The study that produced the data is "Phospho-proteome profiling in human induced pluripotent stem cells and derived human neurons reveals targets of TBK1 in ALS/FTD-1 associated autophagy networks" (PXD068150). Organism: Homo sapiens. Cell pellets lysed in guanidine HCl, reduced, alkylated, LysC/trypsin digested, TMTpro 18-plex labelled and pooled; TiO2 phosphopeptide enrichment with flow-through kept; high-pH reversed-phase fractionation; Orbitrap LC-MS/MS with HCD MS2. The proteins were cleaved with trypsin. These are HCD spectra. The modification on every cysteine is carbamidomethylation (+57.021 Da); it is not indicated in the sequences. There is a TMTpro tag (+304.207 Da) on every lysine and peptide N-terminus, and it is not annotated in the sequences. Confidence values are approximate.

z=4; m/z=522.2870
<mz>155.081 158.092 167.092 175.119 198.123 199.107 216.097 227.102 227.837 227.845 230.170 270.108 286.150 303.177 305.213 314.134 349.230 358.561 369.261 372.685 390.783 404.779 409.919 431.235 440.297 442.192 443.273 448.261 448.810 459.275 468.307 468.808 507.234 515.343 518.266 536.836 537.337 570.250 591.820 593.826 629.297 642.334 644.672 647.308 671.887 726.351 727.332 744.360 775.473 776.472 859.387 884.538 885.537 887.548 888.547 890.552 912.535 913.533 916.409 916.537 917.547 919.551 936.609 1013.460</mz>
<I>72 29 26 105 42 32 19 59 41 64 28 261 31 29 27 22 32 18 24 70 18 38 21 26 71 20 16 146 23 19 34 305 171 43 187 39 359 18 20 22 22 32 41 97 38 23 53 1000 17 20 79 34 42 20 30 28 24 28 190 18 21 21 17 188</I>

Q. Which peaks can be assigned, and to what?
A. int. PG 155.081 | y1-NH3 158.092 | y1 175.119 | int. PE-CO 199.107 | int. SQ 216.097 | int. PE 227.102 | int. PGD 270.108 | y2-NH3 286.150 | y2 303.177 | intact tag 305.213 | int. PES 314.134 | b5^3+ 358.561 | b1^2+ 369.261 | y6^2+ 372.685 | b2^2+ 404.779 | b7^3+ 409.919 | y3 431.235 | b3^2+ 440.297 | int. PESQ 442.192 | b8^3+ 448.261 | b4^2+ 468.808 | y9^2+ 507.234 | y4 518.266 | b5^2+ 537.337 | int. PESQQ 570.250 | y5-H2O 629.297 | y5 647.308 | b8^2+ 671.887 | y6-H2O 726.351 | y6-NH3 727.332 | y6 744.360 | y7 859.387 | y8 916.409 | b4 936.609 | y9 1013.460

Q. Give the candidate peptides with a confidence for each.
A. KAAGHPGDPESQQR, probability 99%

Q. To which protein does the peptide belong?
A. Talin-1 (TLN1, Q9Y490), residues 1171 to 1184.

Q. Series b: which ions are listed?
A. b1, b2, b3, b4, b5, b7 and b8.

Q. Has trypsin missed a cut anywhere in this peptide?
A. 1, on the C-terminal side of K1.